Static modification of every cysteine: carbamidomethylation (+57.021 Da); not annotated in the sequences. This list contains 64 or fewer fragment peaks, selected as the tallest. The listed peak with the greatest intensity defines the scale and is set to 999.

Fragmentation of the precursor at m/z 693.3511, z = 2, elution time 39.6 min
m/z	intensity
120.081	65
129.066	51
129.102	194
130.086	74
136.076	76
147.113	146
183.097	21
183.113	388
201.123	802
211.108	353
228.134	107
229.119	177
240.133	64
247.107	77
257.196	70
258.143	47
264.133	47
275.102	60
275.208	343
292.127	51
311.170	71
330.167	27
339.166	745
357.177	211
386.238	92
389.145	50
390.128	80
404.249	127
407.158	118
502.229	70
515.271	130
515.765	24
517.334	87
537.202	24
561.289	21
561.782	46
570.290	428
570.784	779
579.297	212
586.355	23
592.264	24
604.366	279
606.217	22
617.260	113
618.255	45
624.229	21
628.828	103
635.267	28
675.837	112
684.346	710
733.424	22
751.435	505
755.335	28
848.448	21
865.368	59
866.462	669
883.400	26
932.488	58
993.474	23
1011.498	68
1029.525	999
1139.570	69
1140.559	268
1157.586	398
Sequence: EVQYDFSLEKK - 99%
Chemical formula: C63H96N14O21 | Precursor mass error: +0.1 ppm | Bond coverage: 10 of 10 | Protein: Ubiquitin-associated protein 1 (UBAP1, Q9NZ09) | Neutral mass: 1384.688 Da
Ion assignments: 120.081 is imm(F) | 129.102 is y1-H2O+ | 130.086 is y1-NH3+ | 136.076 is imm(Y) | 147.113 is y1+ | 201.123 is a2+ | 211.108 is b2-H2O+ | 228.134 is internal-VQ | 229.119 is b2+ | 240.133 is internal-EK-H2O | 257.196 is y2-H2O+ | 258.143 is internal-EK | 264.133 is internal-QY-CO | 275.208 is y2+ | 292.127 is internal-QY | 330.167 is internal-SLE | 339.166 is b3-H2O+ | 357.177 is b3+ | 386.238 is y3-H2O+ | 404.249 is y3+ | 407.158 is internal-QYD | 502.229 is b4-H2O+ | 515.271 is y8++ | 517.334 is y4+ | 570.290 is y9-H2O++ | 570.784 is y9-NH3++ | 579.297 is y9++ | 586.355 is y5-H2O+ | 604.366 is y5+ | 617.260 is b5-H2O+ | 628.828 is y10++ | 635.267 is b5+ | 684.346 is p-H2O++ | 733.424 is y6-H2O+ | 751.435 is y6+ | 848.448 is y7-H2O+ | 866.462 is y7+ | 1029.525 is y8+ | 1139.570 is y9-H2O+ | 1140.559 is y9-NH3+ | 1157.586 is y9+

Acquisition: The sample was taken from Homo sapiens. Proteolytic enzyme: trypsin. For these spectra the fragmentation method was HCD.